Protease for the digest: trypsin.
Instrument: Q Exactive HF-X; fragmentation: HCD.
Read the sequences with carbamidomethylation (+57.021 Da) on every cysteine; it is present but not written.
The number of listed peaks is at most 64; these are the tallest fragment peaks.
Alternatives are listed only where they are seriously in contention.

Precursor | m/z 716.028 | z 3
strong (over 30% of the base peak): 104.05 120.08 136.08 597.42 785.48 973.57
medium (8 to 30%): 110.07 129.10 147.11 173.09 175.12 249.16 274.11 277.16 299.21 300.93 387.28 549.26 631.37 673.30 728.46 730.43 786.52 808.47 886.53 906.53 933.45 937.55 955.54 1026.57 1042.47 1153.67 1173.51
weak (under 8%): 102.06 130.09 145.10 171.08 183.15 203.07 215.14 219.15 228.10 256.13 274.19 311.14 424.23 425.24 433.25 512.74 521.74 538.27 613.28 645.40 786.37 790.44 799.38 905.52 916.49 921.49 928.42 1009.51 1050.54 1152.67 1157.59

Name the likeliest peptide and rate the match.
ATN(deam)HLGGFEGGMSTGMPIIVR
Estimated confidence: 95%

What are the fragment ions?
y(1) +R 175.12
y(2) +V 274.19
y(3) +I 387.28
y(5) +PI 597.42
y(5)²⁺ 299.21
y(6) +M 728.46
y(7) +G 785.48
y(8) +T 886.53
y(9) +S 973.57
b(2) +AT 173.09
b(5) +N(deam)HL 538.27
b(8) +GGF 799.38
b(9) +E 928.42
b(11) +GG 1042.47
b(11)²⁺ 521.74
b(12) +M 1173.51
y(9)-H2O 955.54
b(11)-H2O²⁺ 512.74
a(2) 145.10
imm E 102.06
imm M 104.05
imm H 110.07
imm F 120.08

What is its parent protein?
Chorismate synthase (aroC, A0A1D2LVS9, Brochothrix thermosphacta), residues 288 to 308; it is shared, with other genes numbering 1.

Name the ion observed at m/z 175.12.
m/z 175.12 corresponds to y(1), i.e. the last residue (R), charge 1+.

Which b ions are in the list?
b2, b5, b8, b9, b11 and b12.

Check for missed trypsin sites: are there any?
No missed sites.